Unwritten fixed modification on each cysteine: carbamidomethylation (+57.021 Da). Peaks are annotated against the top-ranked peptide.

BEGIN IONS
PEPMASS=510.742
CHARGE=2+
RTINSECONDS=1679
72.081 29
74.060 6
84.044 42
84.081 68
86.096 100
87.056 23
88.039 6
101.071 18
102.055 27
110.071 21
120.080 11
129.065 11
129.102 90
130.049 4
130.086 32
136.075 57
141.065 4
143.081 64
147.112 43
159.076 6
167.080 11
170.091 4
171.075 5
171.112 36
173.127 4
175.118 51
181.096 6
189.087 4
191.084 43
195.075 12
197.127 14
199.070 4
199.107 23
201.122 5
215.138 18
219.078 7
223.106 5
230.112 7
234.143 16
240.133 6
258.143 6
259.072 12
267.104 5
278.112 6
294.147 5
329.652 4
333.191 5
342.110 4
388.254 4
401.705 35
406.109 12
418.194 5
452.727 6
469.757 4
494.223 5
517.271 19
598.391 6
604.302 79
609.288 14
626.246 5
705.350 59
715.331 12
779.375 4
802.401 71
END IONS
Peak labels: 72.08 [imm V]; 74.06 [imm T]; 88.04 [imm D]; 175.12 [y1]; 191.08 [a2]; 219.08 [b2]; 401.71 [y8(2+)]; 517.27 [y5]; 604.30 [y6]; 705.35 [y7]; 802.40 [y8]
ID: SMPTSGAVDR [0.99]
Chemical formula: C40H69N13O16S; Intensity explained: 30%; Backbone bonds with an ion: 5 of 9; Measured neutral mass: 1019.469 Da

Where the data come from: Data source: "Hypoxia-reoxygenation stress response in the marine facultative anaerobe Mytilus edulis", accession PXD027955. Sample: Mytilus edulis. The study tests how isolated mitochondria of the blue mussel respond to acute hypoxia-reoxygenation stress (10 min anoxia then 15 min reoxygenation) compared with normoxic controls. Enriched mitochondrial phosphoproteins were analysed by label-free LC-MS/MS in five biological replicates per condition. Peptides were produced with trypsin as the protease. Spectra were acquired on Q Exactive.